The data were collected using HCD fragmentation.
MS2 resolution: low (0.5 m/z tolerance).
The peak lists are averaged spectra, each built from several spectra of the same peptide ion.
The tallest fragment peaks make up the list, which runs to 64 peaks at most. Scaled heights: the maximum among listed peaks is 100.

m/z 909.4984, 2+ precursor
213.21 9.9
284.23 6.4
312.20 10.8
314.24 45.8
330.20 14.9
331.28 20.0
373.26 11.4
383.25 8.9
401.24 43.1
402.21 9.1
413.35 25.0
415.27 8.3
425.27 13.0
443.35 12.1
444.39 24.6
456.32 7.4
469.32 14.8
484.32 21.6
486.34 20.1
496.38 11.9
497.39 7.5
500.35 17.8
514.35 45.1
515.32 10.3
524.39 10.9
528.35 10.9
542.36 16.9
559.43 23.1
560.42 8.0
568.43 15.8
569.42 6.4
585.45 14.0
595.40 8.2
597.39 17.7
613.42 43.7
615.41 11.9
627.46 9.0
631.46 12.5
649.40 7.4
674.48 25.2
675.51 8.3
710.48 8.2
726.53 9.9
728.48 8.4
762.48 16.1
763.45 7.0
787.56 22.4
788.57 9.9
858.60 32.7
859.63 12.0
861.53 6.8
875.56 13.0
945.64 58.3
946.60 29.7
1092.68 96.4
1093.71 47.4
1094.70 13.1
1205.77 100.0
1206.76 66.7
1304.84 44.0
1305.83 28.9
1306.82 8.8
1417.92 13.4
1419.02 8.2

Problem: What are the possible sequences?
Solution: AEAELVIFSAIDDLLAK
Assignment confidence: very high

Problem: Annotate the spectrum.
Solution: 1205.77 [y11]; 1092.68 [y10]; 1206.76 [y11+i]; 945.64 [y9]; 1093.71 [y10+i]; 514.35 [b5]; 1304.84 [y12]; 613.42 [b6]; 401.24 [b4]; 858.60 [y8]; 946.60 [y9+i]; 1305.83 [y12+i]; 674.48 [y6]; 444.39 [y4]; 559.43 [y5]; 787.56 [y7]; 486.34 [a5]; 331.28 [y3]; 542.36 [y5-NH3]; 585.45 [a6]; 1417.92 [y13]; 859.63 [y8+i]; 496.38 [b5-H2O]; 373.26 [a4]; 515.32 [b5+i]; 726.53 [b7]; 788.57 [y7+i]; 402.21 [b4+i]; 383.25 [b4-H2O]; 675.51 [y6+i]; 595.40 [b6-H2O]; 1419.02 [y13+i]; 560.42 [y5+i]

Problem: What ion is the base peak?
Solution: The ion observed at m/z 1205.77 is y11. It represents the last 11 residues (IFSAIDDLLAK), charge 1+.

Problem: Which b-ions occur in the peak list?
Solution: b4, b5, b6 and b7.

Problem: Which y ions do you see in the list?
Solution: y3, y4, y5, y6, y7, y8, y9, y10, y11, y12 and y13.